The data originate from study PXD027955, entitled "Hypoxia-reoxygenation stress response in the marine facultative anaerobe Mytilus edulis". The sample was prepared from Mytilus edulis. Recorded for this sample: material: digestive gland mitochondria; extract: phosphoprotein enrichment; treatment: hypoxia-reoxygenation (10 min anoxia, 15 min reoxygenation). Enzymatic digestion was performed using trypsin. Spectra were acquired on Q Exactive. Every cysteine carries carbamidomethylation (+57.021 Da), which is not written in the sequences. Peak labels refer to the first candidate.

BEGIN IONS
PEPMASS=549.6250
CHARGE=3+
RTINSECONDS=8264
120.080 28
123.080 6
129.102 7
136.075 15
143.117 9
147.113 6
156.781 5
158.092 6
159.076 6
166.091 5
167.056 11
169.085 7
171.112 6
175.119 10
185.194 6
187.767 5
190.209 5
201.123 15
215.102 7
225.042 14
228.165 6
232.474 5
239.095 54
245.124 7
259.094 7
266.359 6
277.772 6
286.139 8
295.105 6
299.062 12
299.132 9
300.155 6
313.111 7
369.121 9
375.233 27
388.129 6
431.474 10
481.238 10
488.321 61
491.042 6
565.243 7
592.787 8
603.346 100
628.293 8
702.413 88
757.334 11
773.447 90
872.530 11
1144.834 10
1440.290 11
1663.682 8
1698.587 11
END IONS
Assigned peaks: 175.12 = y1+ | 375.23 = y3+ | 488.32 = y4+ | 603.35 = y5+ | 702.41 = y6+ | 773.45 = y7+ | 872.53 = y8+ | 159.08 = b2+ | 158.09 = y1-NH3+ | 245.12 = y2-NH3+ | 299.13 = b4-H2O+ | 628.29 = b7-H2O+ | 757.33 = b8-H2O+ | 143.12 = internal-VA-CO | 171.11 = internal-VA | 201.12 = internal-SI | 215.10 = internal-VD | 259.09 = internal-EE | 286.14 = internal-AVD | 300.16 = internal-EVA
Peptide call: TGSASIEEVAVDILSR (almost certain)
Modified residues: none; Monoisotopic mass: 1645.8523 Da; Error: +0.5 ppm; Cleavages seen: 8 of 15; Protein: Cation-transporting ATPase (MEDL_62398, A0A8S3V981); Organism: Mytilus edulis; Order taken from the database: T1-G2, S3-E8, L14-S15